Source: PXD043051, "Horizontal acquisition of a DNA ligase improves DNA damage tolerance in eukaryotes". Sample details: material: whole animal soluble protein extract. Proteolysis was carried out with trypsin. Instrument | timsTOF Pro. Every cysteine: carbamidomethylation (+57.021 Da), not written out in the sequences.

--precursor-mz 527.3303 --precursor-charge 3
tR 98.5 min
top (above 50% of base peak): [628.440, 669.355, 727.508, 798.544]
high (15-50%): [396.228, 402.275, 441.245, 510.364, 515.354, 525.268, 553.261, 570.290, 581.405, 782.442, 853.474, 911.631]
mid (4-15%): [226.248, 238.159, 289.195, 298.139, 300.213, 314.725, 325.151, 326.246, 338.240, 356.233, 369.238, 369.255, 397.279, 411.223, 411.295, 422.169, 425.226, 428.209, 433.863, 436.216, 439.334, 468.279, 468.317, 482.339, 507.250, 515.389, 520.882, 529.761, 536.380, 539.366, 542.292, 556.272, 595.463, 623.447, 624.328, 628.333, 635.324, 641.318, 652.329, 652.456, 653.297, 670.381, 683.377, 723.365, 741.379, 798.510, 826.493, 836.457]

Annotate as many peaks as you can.
798.544 = y8 | 727.508 = y7 | 628.440 = y6 | 669.355 = b7 | 570.290 = b6 | 911.631 = y9 | 515.354 = y5 | 853.474 = b9 | 441.245 = b5 | 402.275 = y4 | 553.261 = b6-NH3 | 782.442 = b8 | 542.292 = a6 | 652.329 = b7-NH3 | 411.295 = internal LLLA | 397.279 = internal LAVL | 836.457 = b9-NH3 | 326.246 = internal VLL | 314.725 = y6^2

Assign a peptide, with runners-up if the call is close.
LGGVNEVLAVLLLAAK - high

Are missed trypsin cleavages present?
No, none.